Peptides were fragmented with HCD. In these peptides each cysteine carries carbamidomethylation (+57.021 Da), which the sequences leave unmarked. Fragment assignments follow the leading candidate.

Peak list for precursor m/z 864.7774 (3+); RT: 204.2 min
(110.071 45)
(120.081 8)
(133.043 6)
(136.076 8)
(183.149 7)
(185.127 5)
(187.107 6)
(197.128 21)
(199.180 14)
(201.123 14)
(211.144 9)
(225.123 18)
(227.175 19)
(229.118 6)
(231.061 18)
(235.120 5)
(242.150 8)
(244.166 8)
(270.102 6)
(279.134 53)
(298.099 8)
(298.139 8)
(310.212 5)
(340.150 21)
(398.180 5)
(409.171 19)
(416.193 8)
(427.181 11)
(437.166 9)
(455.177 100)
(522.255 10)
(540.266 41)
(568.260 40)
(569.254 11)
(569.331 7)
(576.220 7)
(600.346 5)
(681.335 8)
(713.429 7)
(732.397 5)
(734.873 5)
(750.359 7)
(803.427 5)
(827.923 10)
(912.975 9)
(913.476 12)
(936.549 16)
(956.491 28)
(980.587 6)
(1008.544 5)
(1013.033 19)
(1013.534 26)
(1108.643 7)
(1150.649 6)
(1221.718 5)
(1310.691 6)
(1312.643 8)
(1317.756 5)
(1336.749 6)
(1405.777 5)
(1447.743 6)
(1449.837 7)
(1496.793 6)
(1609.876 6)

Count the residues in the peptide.
Number of residues: 23.

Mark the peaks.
[(279.13, "y2"), (416.19, "y3"), (576.22, "y4"), (1312.64, "y11"), (734.87, "y12^2"), (827.92, "y14^2"), (912.98, "y16^2"), (956.49, "y17^2"), (1013.03, "y18^2"), (225.12, "b2"), (340.15, "b3"), (455.18, "b4"), (568.26, "b5"), (398.18, "y3-H2O"), (437.17, "b4-H2O"), (197.13, "a2"), (427.18, "a4"), (540.27, "a5"), (187.11, "int. SV"), (199.18, "int. IL-CO"), (201.12, "int. LS"), (227.18, "int. IL"), (229.12, "int. ID"), (231.06, "int. DD"), (235.12, "int. HP"), (242.15, "int. LQ"), (270.10, "int. CH-CO"), (298.10, "int. CH"), (110.07, "immonium H"), (133.04, "immonium C(cam)"), (136.08, "immonium Y"), (913.48, "y16^2 M+1"), (1013.53, "y18^2 M+1")]

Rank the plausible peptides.
- (-17.03)-QIDDILSVASVRPAVLQVECHPY	0.99

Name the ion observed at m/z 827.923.
You are looking at y14^2 at m/z 827.923, which corresponds to the last 14 residues (SVRPAVLQVECHPY), charge 2+.

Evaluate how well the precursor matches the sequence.
The error is +1.9 ppm, given a calculated m/z of 864.7757.

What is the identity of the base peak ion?
m/z 455.177 represents b4, namely the first 4 residues (QIDD), charge 1+.

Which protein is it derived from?
Aldo-keto reductase family 1 member A1 (AKR1A1, P14550), residues 168 to 190.